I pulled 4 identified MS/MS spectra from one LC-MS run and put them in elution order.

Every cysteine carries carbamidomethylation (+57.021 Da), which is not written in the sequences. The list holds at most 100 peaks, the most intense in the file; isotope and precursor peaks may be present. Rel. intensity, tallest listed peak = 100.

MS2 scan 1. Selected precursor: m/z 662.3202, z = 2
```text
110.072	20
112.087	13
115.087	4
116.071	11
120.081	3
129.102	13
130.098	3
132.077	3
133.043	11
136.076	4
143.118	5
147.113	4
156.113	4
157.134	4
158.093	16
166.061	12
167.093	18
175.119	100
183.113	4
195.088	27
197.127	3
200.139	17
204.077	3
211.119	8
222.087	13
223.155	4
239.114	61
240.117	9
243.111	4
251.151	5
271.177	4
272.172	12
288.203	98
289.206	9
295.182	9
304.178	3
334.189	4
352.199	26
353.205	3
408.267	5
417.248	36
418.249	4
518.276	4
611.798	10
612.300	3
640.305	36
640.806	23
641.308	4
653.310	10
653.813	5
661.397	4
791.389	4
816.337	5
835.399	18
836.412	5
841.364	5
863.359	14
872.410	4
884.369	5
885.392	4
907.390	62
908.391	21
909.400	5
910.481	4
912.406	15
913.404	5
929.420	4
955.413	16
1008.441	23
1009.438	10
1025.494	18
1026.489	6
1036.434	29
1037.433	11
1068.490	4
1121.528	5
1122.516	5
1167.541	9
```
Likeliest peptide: THLAPYSDELR plus a sodium ion in place of a proton (+21.982 Da), site not determined
Match confidence: highly likely, 90%
Species: Homo sapiens
Assignments:
m/z 110.072: imm H
m/z 112.087: imm R-NH3
m/z 136.076: imm Y
m/z 158.093: y1-NH3
m/z 175.119: y1
m/z 211.119: a2
m/z 223.155: internal HL-CO
m/z 239.114: b2
m/z 240.117: b2 isotope
m/z 251.151: internal HL
m/z 271.177: y2-NH3
m/z 288.203: y2
m/z 289.206: y2 isotope
m/z 334.189: b3-H2O
m/z 352.199: b3
m/z 353.205: b3 isotope
m/z 417.248: y3
m/z 418.249: y3 isotope
m/z 611.798: y10(2+)
m/z 612.300: y10(2+) isotope
m/z 653.310: precursor-H2O(2+)
m/z 653.813: precursor-H2O(2+) isotope
m/z 884.369: y7-NH3
m/z 907.390: b8
m/z 908.391: b8 isotope
m/z 909.400: b8 2nd isotope
m/z 955.413: y8-NH3
m/z 1008.441: a9
m/z 1009.438: a9 isotope
m/z 1036.434: b9
m/z 1037.433: b9 isotope
m/z 1068.490: y9-NH3

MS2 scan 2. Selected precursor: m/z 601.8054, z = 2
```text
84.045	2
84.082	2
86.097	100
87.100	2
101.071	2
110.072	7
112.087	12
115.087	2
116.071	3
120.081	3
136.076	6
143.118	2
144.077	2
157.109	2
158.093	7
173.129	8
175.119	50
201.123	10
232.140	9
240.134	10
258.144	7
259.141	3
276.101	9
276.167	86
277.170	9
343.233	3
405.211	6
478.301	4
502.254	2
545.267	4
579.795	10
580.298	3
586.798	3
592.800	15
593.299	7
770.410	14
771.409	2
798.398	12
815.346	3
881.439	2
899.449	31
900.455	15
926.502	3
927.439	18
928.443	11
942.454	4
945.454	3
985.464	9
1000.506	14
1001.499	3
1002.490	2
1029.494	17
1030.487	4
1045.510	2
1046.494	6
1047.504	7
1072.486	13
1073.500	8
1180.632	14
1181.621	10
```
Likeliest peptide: ISGLIYEETR with a sodium ion in place of a proton (+21.982 Da); the site is not settled
Match confidence: highly likely, 90%
Species: Homo sapiens
Assignments:
m/z 84.045: imm E-H2O
m/z 86.097: imm L/I
m/z 87.100: imm L/I isotope
m/z 112.087: imm R-NH3
m/z 136.076: imm Y
m/z 157.109: y1-H2O
m/z 158.093: y1-NH3
m/z 173.129: a2
m/z 175.119: y1
m/z 201.123: b2
m/z 240.134: b3-H2O
m/z 258.144: b3
m/z 259.141: y2-NH3
m/z 276.167: y2
m/z 277.170: y2 isotope
m/z 405.211: y3
m/z 545.267: y9(2+)
m/z 592.800: precursor-H2O(2+)
m/z 593.299: precursor-H2O(2+) isotope
m/z 770.410: a7
m/z 771.409: a7 isotope
m/z 798.398: b7
m/z 815.346: y6-NH3
m/z 899.449: a8
m/z 900.455: a8 isotope
m/z 927.439: b8
m/z 928.443: b8 isotope
m/z 945.454: y7
m/z 985.464: y8-NH3
m/z 1002.490: y8
m/z 1072.486: y9-NH3

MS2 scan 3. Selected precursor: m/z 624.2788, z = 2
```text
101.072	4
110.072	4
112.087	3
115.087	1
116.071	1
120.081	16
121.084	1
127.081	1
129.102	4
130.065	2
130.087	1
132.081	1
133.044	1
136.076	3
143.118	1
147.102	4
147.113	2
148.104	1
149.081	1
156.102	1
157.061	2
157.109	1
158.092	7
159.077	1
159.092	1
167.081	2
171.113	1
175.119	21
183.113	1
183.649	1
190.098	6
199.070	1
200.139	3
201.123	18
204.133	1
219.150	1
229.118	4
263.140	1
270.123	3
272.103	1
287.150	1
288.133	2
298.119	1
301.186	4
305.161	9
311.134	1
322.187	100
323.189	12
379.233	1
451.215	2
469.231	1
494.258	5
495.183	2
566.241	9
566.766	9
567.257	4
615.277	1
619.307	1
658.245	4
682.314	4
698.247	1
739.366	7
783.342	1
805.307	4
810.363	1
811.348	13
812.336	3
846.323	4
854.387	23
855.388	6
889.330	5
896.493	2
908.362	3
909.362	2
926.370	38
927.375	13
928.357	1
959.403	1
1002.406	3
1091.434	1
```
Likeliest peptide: DIISDTSGDFR and a sodium ion in place of a proton (+21.982 Da), position not fixed by the fragments
Match confidence: highly likely, 90%
Assignments:
m/z 112.087: imm R-NH3
m/z 120.081: imm F
m/z 121.084: imm F isotope
m/z 157.109: y1-H2O
m/z 158.092: y1-NH3
m/z 175.119: y1
m/z 201.123: a2
m/z 229.118: b2
m/z 305.161: y2-NH3
m/z 322.187: y2
m/z 323.189: y2 isotope
m/z 451.215: internal IISD(na)
m/z 566.241: b5
m/z 566.766: y10(2+)
m/z 615.277: precursor-H2O(2+)
m/z 682.314: y6
m/z 811.348: b8
m/z 889.330: y8-NH3
m/z 908.362: b9-H2O
m/z 909.362: b9-H2O isotope
m/z 926.370: b9
m/z 927.375: b9 isotope
m/z 1002.406: y9-NH3

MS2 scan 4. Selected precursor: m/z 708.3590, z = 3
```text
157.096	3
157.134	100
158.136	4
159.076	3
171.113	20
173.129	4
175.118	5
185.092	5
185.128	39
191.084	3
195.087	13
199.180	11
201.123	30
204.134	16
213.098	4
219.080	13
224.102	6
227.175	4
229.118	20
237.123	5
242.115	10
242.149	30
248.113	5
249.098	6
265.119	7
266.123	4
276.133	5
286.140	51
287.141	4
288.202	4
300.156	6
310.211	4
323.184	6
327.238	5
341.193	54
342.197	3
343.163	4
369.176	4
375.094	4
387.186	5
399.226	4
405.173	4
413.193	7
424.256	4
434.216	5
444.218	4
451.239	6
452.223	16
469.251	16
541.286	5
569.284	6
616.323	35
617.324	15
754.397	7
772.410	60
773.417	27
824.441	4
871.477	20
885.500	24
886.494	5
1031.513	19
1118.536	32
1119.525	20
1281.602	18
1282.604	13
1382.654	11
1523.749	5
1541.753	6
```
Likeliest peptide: AIGIDLGTTYSCVGVFQHGK
Match confidence: almost certain, 99%
Elemental formula: C94H147N25O29S
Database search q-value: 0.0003
Cleavage: one end was not made by the enzyme
Order not fixed by the main ion series: A1-I2, I4-T8, G14-V15, G19-K20
Assignments:
m/z 157.096: internal VG
m/z 157.134: a2
m/z 158.136: a2 isotope
m/z 159.076: internal GT
m/z 171.113: internal IG
m/z 185.128: b2
m/z 195.087: internal HG
m/z 201.123: internal ID-CO
m/z 204.134: y2
m/z 229.118: internal ID
m/z 237.123: internal TY-CO
m/z 242.149: b3
m/z 265.119: internal TY
m/z 266.123: internal QH
m/z 276.133: internal FQ
m/z 286.140: internal GID
m/z 287.141: internal GID isotope
m/z 323.184: y3-H2O
m/z 341.193: y3
m/z 342.197: y3 isotope
m/z 387.186: internal DLGT
m/z 399.226: internal IGID
m/z 413.193: internal FQH
m/z 451.239: y4-H2O
m/z 452.223: y4-NH3
m/z 469.251: y4
m/z 616.323: y5
m/z 617.324: y5 isotope
m/z 772.410: y7
m/z 773.417: y7 isotope
m/z 871.477: y8
m/z 1031.513: y9
m/z 1118.536: y10
m/z 1281.602: y11
m/z 1282.604: y11 isotope
m/z 1382.654: y12

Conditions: Taxonomy: Homo sapiens. The study examines how intrinsic aging and photoaging change the proteomic composition of the human dermal extracellular matrix. Skin from six donors in two groups (likely young and aged) was sampled at the hip, the inner arm (sun-protected) and the forearm (sun-exposed). Each sample was split into sequential cellular, soluble ECM and insoluble ECM fractions, which were analysed separately. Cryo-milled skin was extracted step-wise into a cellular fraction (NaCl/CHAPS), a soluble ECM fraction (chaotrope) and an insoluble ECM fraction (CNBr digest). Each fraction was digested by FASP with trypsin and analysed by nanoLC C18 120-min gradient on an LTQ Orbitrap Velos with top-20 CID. Sample conditions: material: skin, forearm (sun-exposed); extract: cellular fraction (NaCl/CHAPS). Enzyme: trypsin. Mass spectrometer used: LTQ Orbitrap Velos.